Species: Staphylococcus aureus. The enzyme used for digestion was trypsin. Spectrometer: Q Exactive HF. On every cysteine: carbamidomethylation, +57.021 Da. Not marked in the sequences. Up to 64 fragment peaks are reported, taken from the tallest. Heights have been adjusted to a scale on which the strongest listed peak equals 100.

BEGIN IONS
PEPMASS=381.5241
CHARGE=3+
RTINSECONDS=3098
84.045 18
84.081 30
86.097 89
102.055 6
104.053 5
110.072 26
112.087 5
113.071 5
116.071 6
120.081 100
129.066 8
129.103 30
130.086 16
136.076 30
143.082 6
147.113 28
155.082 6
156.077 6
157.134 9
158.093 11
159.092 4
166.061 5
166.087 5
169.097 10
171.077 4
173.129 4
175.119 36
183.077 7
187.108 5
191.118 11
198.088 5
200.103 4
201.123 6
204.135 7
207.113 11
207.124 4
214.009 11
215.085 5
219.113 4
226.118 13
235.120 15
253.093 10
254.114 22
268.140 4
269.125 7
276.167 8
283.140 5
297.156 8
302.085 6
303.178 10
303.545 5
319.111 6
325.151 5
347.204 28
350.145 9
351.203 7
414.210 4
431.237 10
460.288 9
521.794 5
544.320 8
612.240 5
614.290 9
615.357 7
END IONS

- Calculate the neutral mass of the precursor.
  A neutral mass of 1141.550 Da follows from (m/z − 1.00728) × 3.

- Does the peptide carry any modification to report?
  No, there is none to report.

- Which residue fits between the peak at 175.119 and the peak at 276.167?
  The residue mass of threonine (T) is 101.048, which matches the gap of 101.048.

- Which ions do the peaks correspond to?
  y1 +R = 175.119, y2 +T = 276.167, y3 +A = 347.204, y4 +L = 460.288, b2 +PH = 235.120, b3 +D = 350.145, b5 +FD = 612.240, y1-NH3 = 158.093, a2 = 207.124, int HD = 253.093, imm. L/I = 86.097, imm. H = 110.072, imm. R-NH3 = 112.087, imm. F = 120.081

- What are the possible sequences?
  PHDFDALATR, probability 0.99

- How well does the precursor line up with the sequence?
  Using the theoretical m/z of 381.5245, one obtains an error of -1.0 ppm.

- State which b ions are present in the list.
  b2, b3 and b5.